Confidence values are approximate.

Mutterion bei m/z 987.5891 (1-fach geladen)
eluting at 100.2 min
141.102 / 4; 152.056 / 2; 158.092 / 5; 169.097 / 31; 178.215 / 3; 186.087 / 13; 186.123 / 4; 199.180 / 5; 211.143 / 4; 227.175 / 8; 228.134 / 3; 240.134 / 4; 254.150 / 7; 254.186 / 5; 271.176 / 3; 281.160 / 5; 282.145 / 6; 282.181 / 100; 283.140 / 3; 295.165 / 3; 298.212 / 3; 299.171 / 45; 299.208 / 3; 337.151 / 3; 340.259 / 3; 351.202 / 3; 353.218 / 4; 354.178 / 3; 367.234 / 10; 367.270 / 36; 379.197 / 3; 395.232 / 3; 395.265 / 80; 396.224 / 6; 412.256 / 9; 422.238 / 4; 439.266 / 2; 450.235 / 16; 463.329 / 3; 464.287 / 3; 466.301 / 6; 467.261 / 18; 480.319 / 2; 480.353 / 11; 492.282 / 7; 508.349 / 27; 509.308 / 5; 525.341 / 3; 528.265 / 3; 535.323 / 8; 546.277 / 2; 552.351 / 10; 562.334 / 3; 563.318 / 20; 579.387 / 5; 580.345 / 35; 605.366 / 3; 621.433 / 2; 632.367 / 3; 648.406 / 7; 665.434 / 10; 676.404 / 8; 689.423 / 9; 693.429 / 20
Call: NALPALLIY (confidence 99%)
Error: +1.8 ppm
Intensity explained: 65%
Bonds covered: 6 of 8
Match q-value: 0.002
Taxon: Homo sapiens
Precursor neutral mass: 986.582 Da
Annotated peaks:
| m/z | ion |
|---|---|
| 158.092 | a2 |
| 186.087 | b2 |
| 271.176 | a3 |
| 282.181 | int(ALP) |
| 295.165 | y2 |
| 298.212 | int(ALL) |
| 299.171 | b3 |
| 340.259 | int(LLI) |
| 353.218 | int(ALPA) |
| 379.197 | b4-NH3 |
| 395.265 | int(LPAL) |
| 396.224 | b4 |
| 439.266 | a5 |
| 450.235 | b5-NH3 |
| 467.261 | b5 |
| 508.349 | int(PALLI) |
| 552.351 | a6 |
| 562.334 | b6-H2O |
| 563.318 | b6-NH3 |
| 580.345 | b6 |
| 665.434 | a7 |
| 676.404 | b7-NH3 |
| 689.423 | y6 |
| 693.429 | b7 |

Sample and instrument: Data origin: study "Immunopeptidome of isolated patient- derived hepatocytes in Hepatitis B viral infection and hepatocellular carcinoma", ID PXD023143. organism=Homo sapiens. Conditions of this sample: extract: HLA-I bound peptides (immunoprecipitation). Which protease was used? None; the peptides were measured undigested. Note that the data were acquired on Orbitrap Fusion Lumos with HCD fragmentation.